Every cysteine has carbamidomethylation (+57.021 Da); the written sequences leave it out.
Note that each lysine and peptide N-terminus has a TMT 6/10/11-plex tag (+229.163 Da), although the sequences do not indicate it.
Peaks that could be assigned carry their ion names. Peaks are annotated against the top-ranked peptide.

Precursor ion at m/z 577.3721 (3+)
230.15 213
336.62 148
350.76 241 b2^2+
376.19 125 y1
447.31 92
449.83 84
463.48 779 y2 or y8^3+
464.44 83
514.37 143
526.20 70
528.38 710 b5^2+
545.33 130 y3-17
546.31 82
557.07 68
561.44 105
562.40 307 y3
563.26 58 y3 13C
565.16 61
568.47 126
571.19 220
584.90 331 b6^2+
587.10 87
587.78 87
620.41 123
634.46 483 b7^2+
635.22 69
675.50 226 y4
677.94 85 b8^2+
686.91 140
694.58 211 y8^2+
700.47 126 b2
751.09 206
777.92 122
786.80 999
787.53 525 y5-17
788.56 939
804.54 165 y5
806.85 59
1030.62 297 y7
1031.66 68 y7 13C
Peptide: LKPEELVSK - 0.99
Modified residues: only the fixed ones | Cleavages seen: 7 of 8 | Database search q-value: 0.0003 | Protein: Death-inducer obliterator 1 (DIDO1, Q9BTC0) | Species: Homo sapiens | Measured neutral mass: 1729.094 Da | Order not shown by the fragments: P3-E4

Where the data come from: Sampled organism(s): Homo sapiens. Experimental condition: fraction: 18. Enzymatic digestion was performed using trypsin. Which instrument and fragmentation? Orbitrap Fusion Lumos and CID. Fragment m/z values are accurate only to about 0.5.